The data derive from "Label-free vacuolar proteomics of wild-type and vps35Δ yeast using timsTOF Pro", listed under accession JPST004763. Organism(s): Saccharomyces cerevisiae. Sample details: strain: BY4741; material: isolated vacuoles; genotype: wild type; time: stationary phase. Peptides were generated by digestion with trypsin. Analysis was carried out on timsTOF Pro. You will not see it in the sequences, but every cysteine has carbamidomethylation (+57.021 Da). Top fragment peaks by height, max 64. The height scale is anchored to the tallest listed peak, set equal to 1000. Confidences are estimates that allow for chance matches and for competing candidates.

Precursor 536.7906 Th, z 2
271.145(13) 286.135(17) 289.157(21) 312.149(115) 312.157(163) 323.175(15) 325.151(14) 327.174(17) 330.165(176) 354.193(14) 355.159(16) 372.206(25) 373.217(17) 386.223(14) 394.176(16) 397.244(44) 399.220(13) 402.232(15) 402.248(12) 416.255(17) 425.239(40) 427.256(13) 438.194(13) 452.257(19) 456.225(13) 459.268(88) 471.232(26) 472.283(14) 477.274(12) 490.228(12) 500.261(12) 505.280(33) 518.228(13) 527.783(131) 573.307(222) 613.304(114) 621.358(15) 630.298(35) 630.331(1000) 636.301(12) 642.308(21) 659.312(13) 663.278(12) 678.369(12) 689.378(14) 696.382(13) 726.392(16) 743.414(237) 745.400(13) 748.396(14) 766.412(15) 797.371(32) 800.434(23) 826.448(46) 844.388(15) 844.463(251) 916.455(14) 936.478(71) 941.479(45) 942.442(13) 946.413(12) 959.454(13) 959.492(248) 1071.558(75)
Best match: IDTIGNGLNR
Match probability: 0.99
Elemental formula: C44H77N15O16 | Theoretical neutral mass: 1071.5673 Da | Error: -0.6 ppm | Cleavages seen: 8 of 9 | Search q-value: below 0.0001 | Protein's organism: Saccharomyces cerevisiae | Measured neutral mass: 1071.567 Da | Stretches of unproven order: N9-R10
Identified fragments: {"y6": 630.331, "y8": 844.463, "y9": 959.492, "y7": 743.414, "y5": 573.307, "b3": 330.165, "b3-H2O": 312.157, "precursor-H2O++": 527.783, "y6-NH3": 613.304, "y4": 459.268, "y8-H2O": 826.448, "y9-H2O": 941.479, "b4-H2O": 425.239, "y7++": 372.206, "y2": 289.157, "y7-NH3": 726.392, "b8-H2O": 766.412, "y3": 402.248}